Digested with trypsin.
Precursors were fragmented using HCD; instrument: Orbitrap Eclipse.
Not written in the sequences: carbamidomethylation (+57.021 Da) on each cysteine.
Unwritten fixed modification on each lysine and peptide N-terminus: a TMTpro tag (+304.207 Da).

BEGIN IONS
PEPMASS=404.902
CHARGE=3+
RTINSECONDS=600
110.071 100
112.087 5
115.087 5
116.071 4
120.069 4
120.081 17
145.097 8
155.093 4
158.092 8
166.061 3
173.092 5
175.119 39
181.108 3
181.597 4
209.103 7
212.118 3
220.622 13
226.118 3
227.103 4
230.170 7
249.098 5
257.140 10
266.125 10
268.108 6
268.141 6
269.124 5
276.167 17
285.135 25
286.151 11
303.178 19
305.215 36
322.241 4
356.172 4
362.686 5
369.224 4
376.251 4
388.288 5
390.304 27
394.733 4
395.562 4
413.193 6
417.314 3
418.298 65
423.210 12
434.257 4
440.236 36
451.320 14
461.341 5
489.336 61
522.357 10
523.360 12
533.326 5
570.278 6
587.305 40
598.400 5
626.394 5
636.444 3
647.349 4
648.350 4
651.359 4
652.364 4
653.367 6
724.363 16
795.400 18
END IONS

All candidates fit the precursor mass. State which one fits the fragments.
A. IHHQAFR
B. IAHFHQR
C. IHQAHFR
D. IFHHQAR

Answer: B, IAHFHQR.

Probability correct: 99%
Assigned peaks: imm. H 110.07, imm. R-NH3 112.09, imm. F 120.08, y1-NH3 158.09, y1 175.12, internal-AH-CO 181.11, internal-AH 209.10, y3++ 220.62, internal-HF-CO 257.14, internal-HQ 266.13, internal-HF 285.14, y2-NH3 286.15, y2 303.18, whole tag 305.22, internal-AHF 356.17, y5++ 362.69, a1 390.30, internal-FHQ 413.19, b1 418.30, y3-NH3 423.21, y3 440.24, a2 461.34, b2 489.34, y4-NH3 570.28, y4 587.31, a3 598.40, b3 626.39, y5 724.36, y6 795.40